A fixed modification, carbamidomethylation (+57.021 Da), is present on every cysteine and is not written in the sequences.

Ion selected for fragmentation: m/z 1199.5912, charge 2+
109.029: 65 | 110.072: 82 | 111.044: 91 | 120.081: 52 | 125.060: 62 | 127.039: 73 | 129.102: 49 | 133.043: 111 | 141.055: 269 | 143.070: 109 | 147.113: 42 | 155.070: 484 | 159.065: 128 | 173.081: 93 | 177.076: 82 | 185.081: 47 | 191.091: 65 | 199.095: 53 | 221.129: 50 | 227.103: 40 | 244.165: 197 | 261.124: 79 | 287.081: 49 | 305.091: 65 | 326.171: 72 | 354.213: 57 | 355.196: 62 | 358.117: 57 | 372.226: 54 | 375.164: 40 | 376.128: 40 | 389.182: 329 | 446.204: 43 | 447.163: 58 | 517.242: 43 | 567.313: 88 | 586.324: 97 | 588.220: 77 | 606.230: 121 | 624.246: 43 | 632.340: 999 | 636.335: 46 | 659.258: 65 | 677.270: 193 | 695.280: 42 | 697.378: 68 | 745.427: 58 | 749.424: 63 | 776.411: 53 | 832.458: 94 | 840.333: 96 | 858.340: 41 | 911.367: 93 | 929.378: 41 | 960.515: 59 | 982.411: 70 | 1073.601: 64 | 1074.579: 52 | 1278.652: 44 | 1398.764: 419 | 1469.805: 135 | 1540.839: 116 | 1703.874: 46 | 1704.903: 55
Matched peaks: 120.081 -> Imm-F, 129.102 -> y1-H2O, 133.043 -> Imm-C(cam), 147.113 -> y1, 221.129 -> a2, 227.103 -> int(PE), 244.165 -> y2, 261.124 -> int(PY), 287.081 -> int(CGS-H2O), 305.091 -> int(CGS), 326.171 -> int(PEV), 354.213 -> y3-H2O, 355.196 -> y3-NH3, 372.226 -> y3, 376.128 -> int(CGSA), 389.182 -> int(PYQ), 567.313 -> int(PEVLQ), 606.230 -> b6-H2O, 624.246 -> b6, 632.340 -> y5, 677.270 -> b7-H2O, 695.280 -> b7, 745.427 -> y6, 832.458 -> y7, 840.333 -> b8-H2O, 858.340 -> b8, 911.367 -> b9-H2O, 929.378 -> b9, 960.515 -> y8, 982.411 -> b10-H2O, 1073.601 -> y9, 1398.764 -> y12, 1469.805 -> y13, 1540.839 -> y14
Best candidate: TFCGSAAYAAPEVLQSIPYQPK, probability 99%
PTMs: only the fixed ones
Elemental formula: C109H164N26O33S
Monoisotopic mass: 2397.1675 Da
Precursor error: +0.2 ppm
Matched intensity: 61%
Bond coverage: 13 of 21
Source protein: Testis-specific serine/threonine-protein kinase 2 (TSSK2, Q96PF2)
Species: Homo sapiens
Stretches of unproven order: T1-A6, P11-V13, P18-Y19

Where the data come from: Sample from Homo sapiens. Recorded for this sample: material: ejaculated spermatozoa. Protein cleavage by trypsin. For these spectra the fragmentation method was HCD.